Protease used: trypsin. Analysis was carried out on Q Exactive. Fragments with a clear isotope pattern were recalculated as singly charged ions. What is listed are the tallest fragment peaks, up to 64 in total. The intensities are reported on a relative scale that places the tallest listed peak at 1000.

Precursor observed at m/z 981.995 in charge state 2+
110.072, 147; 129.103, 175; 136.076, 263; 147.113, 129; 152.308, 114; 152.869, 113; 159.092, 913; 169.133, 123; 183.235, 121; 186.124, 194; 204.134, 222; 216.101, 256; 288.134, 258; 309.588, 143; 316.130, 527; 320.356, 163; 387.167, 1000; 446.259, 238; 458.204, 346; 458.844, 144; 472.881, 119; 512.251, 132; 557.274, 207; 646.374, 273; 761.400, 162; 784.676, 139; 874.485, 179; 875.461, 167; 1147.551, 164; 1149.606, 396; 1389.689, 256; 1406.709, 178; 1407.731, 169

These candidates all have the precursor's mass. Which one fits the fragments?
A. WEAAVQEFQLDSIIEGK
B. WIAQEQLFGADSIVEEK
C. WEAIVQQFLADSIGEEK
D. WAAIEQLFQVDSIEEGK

Answer: A (WEAAVQEFQLDSIIEGK).

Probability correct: 99%
Annotation: 129.103 [y1-H2O] | 147.113 [y1] | 159.092 [immonium W] | 186.124 [y2-H2O] | 204.134 [y2] | 288.134 [a2] | 316.130 [b2] | 387.167 [b3] | 446.259 [y4] | 458.204 [b4] | 557.274 [b5] | 646.374 [y6] | 761.400 [y7] | 874.485 [y8] | 1149.606 [y10] | 1389.689 [y12-NH3] | 1406.709 [y12]